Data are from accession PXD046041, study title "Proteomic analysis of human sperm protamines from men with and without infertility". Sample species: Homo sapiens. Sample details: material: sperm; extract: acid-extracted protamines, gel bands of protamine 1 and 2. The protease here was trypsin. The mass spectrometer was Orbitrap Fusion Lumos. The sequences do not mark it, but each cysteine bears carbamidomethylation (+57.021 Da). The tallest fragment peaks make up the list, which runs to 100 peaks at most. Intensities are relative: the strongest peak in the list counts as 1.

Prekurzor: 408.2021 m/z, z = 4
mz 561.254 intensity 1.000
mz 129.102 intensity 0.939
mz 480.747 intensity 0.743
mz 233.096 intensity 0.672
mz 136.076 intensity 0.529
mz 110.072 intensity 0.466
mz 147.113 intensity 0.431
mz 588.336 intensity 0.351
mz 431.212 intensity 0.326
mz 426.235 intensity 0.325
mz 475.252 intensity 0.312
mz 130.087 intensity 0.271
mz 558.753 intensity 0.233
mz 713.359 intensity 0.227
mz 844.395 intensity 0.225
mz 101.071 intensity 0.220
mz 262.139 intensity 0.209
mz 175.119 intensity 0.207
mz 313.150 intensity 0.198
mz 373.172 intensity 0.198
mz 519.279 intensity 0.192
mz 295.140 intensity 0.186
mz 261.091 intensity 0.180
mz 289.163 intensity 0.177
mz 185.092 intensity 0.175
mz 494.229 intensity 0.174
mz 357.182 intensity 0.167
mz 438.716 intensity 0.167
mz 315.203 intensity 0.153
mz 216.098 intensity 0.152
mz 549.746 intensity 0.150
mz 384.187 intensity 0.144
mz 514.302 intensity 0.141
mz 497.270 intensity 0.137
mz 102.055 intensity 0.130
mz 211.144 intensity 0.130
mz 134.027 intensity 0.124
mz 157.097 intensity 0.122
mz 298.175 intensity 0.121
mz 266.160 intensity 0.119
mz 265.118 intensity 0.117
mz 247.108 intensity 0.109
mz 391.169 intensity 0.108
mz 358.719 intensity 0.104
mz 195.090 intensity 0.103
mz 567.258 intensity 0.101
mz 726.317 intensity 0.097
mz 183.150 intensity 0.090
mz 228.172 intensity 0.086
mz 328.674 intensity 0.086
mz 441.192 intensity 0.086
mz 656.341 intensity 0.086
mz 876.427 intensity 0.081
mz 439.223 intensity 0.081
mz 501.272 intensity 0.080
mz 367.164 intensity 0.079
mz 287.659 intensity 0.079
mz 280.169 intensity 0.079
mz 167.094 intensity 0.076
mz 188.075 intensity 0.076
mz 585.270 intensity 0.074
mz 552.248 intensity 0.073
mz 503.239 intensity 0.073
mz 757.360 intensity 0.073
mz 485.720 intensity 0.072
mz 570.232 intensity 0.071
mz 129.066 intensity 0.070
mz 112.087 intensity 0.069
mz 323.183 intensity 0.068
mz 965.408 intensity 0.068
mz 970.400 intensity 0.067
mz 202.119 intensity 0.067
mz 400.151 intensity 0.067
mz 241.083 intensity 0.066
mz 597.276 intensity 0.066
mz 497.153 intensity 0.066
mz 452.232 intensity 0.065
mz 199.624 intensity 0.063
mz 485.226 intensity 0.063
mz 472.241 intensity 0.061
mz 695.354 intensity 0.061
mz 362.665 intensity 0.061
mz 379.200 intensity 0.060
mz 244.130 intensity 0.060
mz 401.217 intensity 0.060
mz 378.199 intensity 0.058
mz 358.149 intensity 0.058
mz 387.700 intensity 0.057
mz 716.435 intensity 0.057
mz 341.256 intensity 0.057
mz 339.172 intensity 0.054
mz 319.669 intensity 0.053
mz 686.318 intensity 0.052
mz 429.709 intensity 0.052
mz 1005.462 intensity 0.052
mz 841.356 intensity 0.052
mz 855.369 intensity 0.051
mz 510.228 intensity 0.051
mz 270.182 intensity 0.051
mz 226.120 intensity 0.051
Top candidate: IPSQAQEYGHKEN[+0.9840]K (99%)
Formula: C70H108N20O25
Calculated mass: 1628.7794 Da
Precursor error: -0.1 ppm
Explained intensity: 45%
Cleavages seen: 11 of 13
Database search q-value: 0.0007
Order taken from the database: I1-P2, K11-E12
Peak labels:
immonium Q 101.07
immonium E 102.06
immonium H 110.07
y1-H2O 129.10
y1-NH3 130.09
immonium Y 136.08
y1 147.11
a2 183.15
b2 211.14
y2-H2O 244.13
y2 262.14
a3 270.18
b3-H2O 280.17
PSQ-H2O internal 295.14
b3 298.18
PSQ internal 313.15
y5-H2O++ 319.67
GHK internal 323.18
y5++ 328.67
y6++ 357.18
YGH internal 358.15
y3-H2O 373.17
PSQA internal 384.19
b4 426.24
y7-H2O++ 429.71
y7++ 438.72
y8-H2O++ 494.23
b5 497.27
y4-H2O 501.27
y8++ 503.24
HKEN[+0.9840] internal 510.23
y4 519.28
y9-NH3++ 558.75
y9++ 567.26
y5 656.34
y6-H2O 695.35
y6 713.36
y7 876.43
y8 1005.46